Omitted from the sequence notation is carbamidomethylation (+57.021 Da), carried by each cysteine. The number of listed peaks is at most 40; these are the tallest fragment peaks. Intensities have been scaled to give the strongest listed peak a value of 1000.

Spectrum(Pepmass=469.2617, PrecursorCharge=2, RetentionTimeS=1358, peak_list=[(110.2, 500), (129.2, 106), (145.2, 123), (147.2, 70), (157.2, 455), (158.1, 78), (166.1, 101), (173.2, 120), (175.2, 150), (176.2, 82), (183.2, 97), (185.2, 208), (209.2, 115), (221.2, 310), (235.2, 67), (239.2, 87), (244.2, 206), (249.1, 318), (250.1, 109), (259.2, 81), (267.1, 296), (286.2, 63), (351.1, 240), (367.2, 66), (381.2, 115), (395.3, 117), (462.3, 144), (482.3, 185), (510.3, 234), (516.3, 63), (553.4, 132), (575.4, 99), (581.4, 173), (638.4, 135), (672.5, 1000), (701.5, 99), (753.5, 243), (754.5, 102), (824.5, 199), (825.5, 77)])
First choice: LADGSLHPK
P(correct): 99%
Modifications: none; Molecular formula: C41H68N12O13; Theoretical neutral mass: 936.5029 Da; Error: +6.4 ppm; Intensity explained: 36%; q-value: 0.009; Protein: Uncharacterized protein (Tb07.5F10.840, Q57UM3); Protein positions: 1087-1095; Taxon: Trypanosoma brucei; Observed mass: 936.509 Da
Ion assignments: 110.2 = H immonium, 129.2 = y1-H2O, 147.2 = y1, 157.2 = a2, 185.2 = b2, 244.2 = y2, 381.2 = y3, 581.4 = y5, 638.4 = y6, 753.5 = y7, 754.5 = y7 13C, 824.5 = y8, 825.5 = y8 13C

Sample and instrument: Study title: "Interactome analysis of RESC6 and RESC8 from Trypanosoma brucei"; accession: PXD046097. Sample organism: Trypanosoma brucei. Recorded for this sample: strain: procyclic form 29-13; material: mitochondrial extract; extract: streptavidin pulldown of biotinylated proteins; genotype: RESC8-TurboID, RESC14 RNAi. Protein cleavage by trypsin. MS/MS on Orbitrap Fusion Lumos, fragmentation by HCD. Low-resolution MS/MS; allow 0.5 m/z on fragment masses.